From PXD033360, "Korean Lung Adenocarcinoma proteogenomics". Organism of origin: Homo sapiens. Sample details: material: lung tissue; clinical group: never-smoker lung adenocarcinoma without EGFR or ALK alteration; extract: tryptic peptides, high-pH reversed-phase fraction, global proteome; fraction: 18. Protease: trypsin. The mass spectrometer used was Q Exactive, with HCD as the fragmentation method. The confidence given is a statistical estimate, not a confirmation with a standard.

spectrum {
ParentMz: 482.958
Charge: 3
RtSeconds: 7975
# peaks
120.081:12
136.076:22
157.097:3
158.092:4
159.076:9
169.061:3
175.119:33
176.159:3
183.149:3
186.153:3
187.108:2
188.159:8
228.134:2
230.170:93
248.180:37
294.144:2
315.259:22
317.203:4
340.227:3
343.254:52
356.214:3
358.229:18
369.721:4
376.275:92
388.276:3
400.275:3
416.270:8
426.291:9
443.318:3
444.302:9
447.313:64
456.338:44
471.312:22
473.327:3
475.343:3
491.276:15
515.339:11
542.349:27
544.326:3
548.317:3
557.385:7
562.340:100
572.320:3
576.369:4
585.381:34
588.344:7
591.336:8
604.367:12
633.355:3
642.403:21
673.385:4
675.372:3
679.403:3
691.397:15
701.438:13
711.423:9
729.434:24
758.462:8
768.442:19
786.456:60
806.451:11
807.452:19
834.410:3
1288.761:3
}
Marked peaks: y1 +K[TMT6plex] (376.275); y2 +A (447.313); y3 +D (562.340); b1 +[TMT6plex]-I (343.254); b2 +L (456.338); b3 +E (585.381); b4 +G (642.403); b5 +S (729.434); b6 +G (786.456); y3-H2O (544.326); b5-H2O (711.423); b6-H2O (768.442); a1 (315.259); a3 (557.385); a5 (701.438); a6 (758.462); GV internal (157.097); cleaved tag (230.170)
Peptide call: [TMT6plex]-ILEGSGVDAK[TMT6plex] [0.99]
Chemical formula: C58[13C]8H113N13[15N]2O20 | Monoisotopic mass: 1445.8495 Da | Explained intensity: 63% | Bonds covered: 9 of 9 | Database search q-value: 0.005 | Source protein: TRPM8 channel-associated factor 1 (TCAF1, Q9Y4C2) | Protein's organism: Homo sapiens | Neutral mass: 1445.852 Da | Residues the ladder does not order: none